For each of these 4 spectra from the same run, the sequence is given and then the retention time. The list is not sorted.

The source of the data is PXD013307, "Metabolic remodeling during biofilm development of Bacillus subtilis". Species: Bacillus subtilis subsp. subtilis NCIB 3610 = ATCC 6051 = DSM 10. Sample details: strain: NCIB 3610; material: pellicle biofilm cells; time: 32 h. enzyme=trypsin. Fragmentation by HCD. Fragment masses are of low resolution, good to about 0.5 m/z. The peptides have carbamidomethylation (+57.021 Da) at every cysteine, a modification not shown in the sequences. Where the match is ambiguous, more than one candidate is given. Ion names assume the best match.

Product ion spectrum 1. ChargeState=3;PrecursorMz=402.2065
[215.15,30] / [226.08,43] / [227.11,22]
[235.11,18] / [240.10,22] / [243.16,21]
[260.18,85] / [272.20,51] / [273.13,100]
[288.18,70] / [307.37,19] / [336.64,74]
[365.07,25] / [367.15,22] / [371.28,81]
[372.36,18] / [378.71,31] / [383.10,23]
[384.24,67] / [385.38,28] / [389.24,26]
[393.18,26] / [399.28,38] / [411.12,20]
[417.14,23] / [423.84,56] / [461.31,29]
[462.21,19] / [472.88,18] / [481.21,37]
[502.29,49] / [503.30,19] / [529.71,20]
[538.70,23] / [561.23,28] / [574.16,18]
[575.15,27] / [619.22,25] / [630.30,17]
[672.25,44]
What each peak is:
260.18 → y2 +IK
389.24 → y3 +E
502.29 → y4 +L
630.30 → y5 +K
423.84 → y7 2+ +SE
481.21 → y8 2+ +D
538.70 → y9 2+ +N
575.15 → b5
288.18 → b5 2+
243.16 → y2-NH3
226.08 → b2-H2O
503.30 → y4 13C
Suggested sequence: ENDSEKLEIK
Certainty: 99%
Other contenders: none in contention
RT: 21.9 min

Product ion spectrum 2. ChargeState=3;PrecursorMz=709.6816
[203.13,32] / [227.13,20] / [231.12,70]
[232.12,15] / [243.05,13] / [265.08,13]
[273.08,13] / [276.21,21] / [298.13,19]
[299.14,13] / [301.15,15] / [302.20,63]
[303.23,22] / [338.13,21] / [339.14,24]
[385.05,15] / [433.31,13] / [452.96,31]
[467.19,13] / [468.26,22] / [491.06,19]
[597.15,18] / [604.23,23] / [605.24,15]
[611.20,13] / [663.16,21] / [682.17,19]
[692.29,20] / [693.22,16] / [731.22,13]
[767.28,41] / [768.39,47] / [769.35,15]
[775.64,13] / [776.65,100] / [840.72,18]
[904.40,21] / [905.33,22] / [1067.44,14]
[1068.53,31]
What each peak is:
491.06 → y4
604.23 → y5 +I
767.28 → y6 +Y
904.40 → y7 +H
452.96 → y7 2+
1067.44 → y8 +Y
663.16 → y11 2+ +ASV
775.64 → y13 2+ +PE
231.12 → b2 +TE
302.20 → b3 +A
203.13 → a2
Suggested sequence: TEAFKPEASVYHYINMAR
Certainty: 99%
Other contenders: none in contention
RT: 40.7 min

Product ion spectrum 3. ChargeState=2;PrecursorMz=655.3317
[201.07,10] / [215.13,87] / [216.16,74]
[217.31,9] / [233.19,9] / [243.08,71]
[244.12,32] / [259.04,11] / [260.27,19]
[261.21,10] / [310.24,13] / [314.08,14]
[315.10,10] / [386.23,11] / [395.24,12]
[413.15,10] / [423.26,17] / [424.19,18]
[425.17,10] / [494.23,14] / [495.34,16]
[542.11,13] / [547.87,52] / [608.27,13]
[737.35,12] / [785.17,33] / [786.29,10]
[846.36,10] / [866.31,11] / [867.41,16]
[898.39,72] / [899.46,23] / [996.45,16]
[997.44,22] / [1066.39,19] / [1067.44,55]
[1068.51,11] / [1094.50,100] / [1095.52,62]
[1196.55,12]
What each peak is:
395.24 → y3 +YGR
542.11 → y4 +F
785.17 → y6 +EN
898.39 → y7 +L
997.44 → y8 +V
1094.50 → y9 +P
547.87 → y9 2+
786.29 → y6 13C
899.46 → y7 13C
1095.52 → y9 13C
Suggested sequence: SQPVLENFYGR
Certainty: 99%
Other contenders: none in contention
RT: 38.1 min

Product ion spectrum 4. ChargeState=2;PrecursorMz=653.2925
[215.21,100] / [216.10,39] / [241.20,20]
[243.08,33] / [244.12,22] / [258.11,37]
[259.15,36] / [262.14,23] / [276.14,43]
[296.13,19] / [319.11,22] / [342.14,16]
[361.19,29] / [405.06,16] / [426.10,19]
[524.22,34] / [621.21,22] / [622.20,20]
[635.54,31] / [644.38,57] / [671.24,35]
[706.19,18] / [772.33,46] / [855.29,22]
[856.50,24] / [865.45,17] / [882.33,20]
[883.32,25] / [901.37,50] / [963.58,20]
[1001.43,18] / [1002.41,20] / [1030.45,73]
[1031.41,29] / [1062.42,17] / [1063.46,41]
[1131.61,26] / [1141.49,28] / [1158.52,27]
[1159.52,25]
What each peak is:
361.19 → y3 +SVR
524.22 → y4 +Y
671.24 → y5 +F
772.33 → y6 +T
901.37 → y7 +E
1030.45 → y8 +E
1158.52 → y9 +Q
276.14 → b2 +M[+15.9949]Q
405.06 → b3 +E
883.32 → y7-H2O
1141.49 → y9-NH3
258.11 → b2-H2O
644.38 → p-H2O 2+
1031.41 → y8 13C
1159.52 → y9 13C
Suggested sequence: M[+15.9949]QEETFYSVR
Certainty: 99%
Other contenders: none in contention
RT: 29.8 min